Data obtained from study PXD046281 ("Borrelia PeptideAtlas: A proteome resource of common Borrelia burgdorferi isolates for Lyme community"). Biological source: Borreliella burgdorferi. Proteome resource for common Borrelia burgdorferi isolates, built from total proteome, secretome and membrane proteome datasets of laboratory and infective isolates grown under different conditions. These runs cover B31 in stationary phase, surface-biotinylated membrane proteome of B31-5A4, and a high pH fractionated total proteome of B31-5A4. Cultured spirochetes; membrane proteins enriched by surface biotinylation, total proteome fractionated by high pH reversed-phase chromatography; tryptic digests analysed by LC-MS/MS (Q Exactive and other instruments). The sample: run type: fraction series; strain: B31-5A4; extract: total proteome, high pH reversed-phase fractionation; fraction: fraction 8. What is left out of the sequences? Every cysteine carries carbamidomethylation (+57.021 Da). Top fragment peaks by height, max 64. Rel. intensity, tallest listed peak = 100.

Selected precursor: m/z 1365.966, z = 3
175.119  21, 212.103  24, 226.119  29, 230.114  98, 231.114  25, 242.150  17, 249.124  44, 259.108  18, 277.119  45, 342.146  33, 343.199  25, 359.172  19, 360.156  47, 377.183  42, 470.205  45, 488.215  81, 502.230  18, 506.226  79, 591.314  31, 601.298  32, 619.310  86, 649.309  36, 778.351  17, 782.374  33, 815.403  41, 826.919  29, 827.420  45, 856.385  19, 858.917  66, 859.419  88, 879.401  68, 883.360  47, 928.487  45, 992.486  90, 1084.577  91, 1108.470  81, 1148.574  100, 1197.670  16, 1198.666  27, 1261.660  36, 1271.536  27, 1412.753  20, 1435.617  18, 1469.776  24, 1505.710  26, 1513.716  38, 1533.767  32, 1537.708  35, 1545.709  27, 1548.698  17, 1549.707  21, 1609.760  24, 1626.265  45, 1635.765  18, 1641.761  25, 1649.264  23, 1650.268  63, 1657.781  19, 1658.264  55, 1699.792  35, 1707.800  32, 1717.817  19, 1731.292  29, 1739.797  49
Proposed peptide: not identified
Precursor neutral mass: 4094.876 Da